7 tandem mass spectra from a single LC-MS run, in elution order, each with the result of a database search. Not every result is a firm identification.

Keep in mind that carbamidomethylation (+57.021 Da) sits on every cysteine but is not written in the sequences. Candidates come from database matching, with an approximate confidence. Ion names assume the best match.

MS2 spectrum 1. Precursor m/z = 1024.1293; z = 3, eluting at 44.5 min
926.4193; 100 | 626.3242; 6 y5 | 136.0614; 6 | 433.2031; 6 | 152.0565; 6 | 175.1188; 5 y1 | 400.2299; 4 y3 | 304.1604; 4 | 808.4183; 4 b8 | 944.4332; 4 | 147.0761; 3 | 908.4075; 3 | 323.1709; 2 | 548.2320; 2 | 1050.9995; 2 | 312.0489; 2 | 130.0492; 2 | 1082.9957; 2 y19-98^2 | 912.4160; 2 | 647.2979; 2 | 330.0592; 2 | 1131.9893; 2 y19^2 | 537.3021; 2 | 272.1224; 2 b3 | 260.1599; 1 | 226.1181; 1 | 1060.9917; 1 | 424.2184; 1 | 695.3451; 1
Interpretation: VGDPPQTLPEEPM(ox)EVQGAERTS(ph)PEPQR, low, 55%; alternatively something else, low, 45%

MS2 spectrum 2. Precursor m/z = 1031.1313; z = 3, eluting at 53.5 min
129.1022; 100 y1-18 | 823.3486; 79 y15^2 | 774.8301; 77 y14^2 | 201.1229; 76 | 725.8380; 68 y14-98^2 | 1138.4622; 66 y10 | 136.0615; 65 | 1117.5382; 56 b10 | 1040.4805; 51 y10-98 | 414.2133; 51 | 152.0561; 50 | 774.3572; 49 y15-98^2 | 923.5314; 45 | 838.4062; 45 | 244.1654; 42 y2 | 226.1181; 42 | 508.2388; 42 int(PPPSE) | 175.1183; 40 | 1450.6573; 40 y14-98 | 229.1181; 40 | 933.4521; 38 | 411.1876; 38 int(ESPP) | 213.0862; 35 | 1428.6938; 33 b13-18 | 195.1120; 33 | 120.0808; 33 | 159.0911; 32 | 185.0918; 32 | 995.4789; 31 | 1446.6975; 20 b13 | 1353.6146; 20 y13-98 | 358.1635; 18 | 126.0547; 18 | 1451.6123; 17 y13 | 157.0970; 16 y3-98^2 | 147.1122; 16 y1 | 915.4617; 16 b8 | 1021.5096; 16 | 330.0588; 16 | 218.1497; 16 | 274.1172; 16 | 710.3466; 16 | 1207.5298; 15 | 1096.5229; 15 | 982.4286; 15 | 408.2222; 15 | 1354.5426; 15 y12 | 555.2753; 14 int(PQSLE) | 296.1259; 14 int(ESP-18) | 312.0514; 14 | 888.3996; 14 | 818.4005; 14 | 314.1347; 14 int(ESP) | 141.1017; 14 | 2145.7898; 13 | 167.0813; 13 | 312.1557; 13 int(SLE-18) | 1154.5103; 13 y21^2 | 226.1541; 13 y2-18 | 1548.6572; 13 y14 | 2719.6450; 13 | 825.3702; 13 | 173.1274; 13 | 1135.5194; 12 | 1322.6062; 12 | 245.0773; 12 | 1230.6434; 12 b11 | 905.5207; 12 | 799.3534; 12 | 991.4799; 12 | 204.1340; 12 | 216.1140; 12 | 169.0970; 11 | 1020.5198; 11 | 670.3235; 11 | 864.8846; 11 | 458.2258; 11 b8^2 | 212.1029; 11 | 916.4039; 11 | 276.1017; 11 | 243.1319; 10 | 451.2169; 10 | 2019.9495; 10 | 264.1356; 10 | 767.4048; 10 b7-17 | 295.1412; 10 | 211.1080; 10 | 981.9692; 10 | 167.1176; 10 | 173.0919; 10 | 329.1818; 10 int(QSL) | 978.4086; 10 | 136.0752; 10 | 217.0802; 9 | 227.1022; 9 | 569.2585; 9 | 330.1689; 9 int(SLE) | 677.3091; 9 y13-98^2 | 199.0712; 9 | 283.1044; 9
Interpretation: KTPQSLEMMAIESPPPSEPAAAECQS(ph)PK, fairly high, 90%
Molecular formula: C127H208N33O48PS3

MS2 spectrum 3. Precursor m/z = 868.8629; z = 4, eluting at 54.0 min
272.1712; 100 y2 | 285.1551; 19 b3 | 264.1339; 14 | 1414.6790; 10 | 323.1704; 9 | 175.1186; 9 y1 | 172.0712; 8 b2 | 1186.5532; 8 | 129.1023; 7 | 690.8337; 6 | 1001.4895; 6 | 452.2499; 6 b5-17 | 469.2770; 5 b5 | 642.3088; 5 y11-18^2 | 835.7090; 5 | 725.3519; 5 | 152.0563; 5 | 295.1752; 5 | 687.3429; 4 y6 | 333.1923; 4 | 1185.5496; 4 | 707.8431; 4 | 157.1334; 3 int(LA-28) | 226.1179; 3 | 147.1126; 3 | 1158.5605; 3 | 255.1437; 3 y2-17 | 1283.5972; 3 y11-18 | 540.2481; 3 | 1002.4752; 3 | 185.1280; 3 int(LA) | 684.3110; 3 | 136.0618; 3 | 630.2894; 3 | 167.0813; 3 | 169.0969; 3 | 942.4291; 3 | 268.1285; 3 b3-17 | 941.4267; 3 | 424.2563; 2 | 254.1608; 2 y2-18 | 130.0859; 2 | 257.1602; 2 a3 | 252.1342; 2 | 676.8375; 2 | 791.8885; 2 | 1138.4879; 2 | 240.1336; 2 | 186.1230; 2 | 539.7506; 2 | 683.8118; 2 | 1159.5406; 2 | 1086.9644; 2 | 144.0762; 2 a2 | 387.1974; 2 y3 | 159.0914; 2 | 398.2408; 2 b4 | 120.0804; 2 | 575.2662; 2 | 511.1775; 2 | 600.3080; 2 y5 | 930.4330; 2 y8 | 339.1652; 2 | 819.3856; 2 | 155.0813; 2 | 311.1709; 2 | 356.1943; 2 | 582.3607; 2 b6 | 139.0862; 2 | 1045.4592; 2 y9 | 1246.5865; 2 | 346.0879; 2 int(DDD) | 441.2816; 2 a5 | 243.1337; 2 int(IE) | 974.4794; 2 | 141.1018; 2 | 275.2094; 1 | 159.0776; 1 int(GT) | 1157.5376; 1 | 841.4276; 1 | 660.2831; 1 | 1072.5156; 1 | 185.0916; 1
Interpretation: NGILAIEGTGS(ph)DVDDDMSGDEKQDNESNVDPR, low, 40%; alternatively NGILAIEGTGSDVDDDMS(ph)GDEKQDNESNVDPR, very low, 35%; alternatively NGILAIEGT(ph)GSDVDDDMSGDEKQDNESNVDPR, very low, 15%
Localization is not certain.

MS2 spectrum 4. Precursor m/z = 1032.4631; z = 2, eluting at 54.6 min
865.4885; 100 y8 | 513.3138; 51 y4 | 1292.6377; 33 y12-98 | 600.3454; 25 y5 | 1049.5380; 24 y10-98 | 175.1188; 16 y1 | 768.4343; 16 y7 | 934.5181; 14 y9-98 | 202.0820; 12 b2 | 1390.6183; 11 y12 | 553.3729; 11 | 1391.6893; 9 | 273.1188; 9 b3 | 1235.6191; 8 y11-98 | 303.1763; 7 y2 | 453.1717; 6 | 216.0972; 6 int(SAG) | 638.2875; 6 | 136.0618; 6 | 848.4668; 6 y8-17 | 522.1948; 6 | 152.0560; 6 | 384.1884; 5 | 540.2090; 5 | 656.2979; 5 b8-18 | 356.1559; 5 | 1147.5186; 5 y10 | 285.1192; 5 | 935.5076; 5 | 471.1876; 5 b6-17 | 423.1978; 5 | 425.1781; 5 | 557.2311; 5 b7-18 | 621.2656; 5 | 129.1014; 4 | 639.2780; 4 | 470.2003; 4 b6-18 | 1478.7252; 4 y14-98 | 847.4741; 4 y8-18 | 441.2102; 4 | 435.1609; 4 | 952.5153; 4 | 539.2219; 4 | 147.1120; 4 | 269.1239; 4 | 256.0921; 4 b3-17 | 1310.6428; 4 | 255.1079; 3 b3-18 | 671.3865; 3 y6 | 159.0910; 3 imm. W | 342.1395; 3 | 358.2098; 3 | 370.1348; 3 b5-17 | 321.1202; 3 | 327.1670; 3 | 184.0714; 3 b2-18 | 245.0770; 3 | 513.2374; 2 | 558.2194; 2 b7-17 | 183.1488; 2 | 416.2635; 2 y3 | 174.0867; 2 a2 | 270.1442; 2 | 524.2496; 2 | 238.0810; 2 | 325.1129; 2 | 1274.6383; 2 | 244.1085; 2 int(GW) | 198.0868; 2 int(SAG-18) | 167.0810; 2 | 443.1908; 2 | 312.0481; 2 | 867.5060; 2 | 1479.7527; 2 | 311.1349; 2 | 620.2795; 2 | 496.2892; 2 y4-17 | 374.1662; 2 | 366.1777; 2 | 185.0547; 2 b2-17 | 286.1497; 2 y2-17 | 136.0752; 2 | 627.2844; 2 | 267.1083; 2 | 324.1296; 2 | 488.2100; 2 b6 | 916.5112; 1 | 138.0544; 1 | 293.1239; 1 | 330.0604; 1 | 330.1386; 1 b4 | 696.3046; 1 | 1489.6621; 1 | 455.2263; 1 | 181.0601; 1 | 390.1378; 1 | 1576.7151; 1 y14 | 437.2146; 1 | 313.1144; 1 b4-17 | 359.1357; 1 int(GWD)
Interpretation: NSAGGTSVGWDS(ph)PPASPLQR, high, 99%
Molecular formula: C84H131N26O33P

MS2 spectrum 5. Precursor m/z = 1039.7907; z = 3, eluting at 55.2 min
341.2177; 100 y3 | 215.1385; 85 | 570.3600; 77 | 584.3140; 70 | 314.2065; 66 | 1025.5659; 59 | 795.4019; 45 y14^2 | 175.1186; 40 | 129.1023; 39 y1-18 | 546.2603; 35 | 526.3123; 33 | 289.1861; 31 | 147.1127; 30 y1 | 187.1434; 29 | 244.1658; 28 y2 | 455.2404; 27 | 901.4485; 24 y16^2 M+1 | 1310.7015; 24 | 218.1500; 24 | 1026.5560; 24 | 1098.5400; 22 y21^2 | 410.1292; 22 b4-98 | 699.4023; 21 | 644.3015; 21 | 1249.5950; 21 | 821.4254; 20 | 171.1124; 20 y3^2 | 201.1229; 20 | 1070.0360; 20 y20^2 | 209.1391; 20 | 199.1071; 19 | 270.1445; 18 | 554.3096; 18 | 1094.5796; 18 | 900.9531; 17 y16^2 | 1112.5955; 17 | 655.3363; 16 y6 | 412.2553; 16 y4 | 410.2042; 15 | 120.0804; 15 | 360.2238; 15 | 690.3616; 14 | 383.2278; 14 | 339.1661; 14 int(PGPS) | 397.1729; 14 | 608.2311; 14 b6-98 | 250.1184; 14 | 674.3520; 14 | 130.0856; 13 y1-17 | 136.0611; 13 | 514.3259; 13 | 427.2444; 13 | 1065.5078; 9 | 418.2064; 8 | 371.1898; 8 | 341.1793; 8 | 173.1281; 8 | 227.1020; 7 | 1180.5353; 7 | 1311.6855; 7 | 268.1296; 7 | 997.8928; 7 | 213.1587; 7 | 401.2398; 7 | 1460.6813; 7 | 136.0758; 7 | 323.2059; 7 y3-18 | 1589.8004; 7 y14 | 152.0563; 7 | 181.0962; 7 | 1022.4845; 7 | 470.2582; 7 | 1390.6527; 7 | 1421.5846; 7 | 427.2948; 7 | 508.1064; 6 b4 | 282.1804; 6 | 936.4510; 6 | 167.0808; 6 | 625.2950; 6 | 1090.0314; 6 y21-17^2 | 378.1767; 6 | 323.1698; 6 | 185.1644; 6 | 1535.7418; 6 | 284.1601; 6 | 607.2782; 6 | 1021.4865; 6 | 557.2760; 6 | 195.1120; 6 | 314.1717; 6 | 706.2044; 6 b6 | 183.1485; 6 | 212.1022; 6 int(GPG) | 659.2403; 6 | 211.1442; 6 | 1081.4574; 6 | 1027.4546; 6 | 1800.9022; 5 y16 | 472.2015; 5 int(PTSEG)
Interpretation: (pyro)-QNS(ph)DPTSEGPGPSPNPPSWVRPDNEAPPK, fairly high, 90%
Molecular formula: C131H194N37O50P

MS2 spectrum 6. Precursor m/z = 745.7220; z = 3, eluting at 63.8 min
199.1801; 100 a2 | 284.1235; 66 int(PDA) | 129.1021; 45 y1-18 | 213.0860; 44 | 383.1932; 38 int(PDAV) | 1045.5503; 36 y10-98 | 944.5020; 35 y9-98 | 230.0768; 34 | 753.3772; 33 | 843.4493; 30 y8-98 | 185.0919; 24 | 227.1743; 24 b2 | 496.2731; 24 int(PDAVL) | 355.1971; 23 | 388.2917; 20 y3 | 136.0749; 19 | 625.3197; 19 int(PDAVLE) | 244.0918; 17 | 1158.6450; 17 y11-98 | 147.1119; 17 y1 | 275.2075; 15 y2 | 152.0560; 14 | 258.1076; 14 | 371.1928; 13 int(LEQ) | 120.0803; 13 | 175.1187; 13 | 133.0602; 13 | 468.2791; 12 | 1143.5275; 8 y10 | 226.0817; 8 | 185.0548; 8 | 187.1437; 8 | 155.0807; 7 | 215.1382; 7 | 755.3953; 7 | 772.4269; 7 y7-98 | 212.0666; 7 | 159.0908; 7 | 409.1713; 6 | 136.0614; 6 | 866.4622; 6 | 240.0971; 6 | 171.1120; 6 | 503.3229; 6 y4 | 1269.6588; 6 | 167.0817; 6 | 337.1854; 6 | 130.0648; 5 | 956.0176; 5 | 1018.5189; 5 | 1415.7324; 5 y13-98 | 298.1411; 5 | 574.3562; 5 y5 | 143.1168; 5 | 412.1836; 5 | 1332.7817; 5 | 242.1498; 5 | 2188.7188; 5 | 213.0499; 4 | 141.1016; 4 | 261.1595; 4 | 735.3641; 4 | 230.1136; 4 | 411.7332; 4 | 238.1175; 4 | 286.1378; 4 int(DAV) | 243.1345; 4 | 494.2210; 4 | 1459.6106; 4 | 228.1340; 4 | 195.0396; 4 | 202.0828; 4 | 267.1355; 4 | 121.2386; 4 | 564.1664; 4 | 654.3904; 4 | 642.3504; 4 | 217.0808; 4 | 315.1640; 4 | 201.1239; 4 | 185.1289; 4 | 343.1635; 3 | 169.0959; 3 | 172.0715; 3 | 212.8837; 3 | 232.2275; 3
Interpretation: LLPDAVLEQLTTAS(ph)EADIKK, high, 98%
Molecular formula: C95H164N23O36P

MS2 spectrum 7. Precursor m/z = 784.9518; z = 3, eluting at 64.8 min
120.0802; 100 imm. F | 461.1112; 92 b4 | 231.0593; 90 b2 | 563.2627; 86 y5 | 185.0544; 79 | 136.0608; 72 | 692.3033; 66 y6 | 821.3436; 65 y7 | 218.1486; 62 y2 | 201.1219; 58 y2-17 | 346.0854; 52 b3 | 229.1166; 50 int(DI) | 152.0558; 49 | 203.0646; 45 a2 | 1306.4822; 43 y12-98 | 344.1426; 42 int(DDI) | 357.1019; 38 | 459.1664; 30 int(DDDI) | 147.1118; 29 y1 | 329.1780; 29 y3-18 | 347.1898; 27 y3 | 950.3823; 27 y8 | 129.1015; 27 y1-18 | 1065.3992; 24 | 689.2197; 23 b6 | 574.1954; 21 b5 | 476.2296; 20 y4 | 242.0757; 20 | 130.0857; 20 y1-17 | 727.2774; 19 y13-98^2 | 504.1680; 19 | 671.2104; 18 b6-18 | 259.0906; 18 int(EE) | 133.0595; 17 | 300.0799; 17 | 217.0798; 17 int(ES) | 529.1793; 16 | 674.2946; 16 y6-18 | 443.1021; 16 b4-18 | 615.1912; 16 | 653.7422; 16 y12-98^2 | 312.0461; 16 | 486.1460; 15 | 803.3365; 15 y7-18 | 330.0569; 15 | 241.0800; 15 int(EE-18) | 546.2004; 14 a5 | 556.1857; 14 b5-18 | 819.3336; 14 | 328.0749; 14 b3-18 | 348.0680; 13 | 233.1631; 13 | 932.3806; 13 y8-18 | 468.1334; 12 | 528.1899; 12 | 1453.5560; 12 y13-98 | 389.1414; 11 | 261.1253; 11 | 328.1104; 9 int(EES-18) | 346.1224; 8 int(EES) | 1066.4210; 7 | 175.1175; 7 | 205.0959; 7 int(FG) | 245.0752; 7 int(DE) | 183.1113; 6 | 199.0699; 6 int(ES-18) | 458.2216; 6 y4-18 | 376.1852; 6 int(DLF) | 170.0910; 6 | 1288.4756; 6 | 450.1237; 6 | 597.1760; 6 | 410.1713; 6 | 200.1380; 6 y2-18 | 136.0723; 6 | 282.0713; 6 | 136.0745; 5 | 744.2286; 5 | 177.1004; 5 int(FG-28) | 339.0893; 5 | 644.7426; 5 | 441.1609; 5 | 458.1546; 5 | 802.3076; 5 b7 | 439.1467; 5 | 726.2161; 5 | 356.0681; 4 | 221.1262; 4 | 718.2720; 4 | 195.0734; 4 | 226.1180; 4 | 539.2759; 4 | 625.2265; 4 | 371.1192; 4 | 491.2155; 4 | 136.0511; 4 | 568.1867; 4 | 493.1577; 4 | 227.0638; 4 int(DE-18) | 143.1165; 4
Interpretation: DDDDIDLFGS(ph)DDEEESEEAK, high, 99%
Molecular formula: C91H134N21O50P

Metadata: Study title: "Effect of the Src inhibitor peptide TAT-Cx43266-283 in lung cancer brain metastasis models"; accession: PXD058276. The analysed material came from Mus musculus. The study tests whether the Src inhibitor peptide TAT-Cx43266-283 acts against lung cancer brain metastasis, using cancer stem cells from the murine LLC lung cancer line in vitro and as intracranial implants in immunocompetent mice. Phosphoproteomics of cells or brain tumour tissue was used to find signalling pathways changed by the peptide. Lysis in 8 M urea/HEPES with phosphatase inhibitors, reduction with DTT, alkylation with iodoacetamide, immobilized trypsin digestion, AssayMAP Bravo desalting and TiO2 phosphopeptide enrichment; LC-MS/MS on a Q Exactive. Recorded for this sample: extract: phosphopeptides (titanium dioxide enrichment). The proteins were cleaved with trypsin. Which instrument? Q Exactive.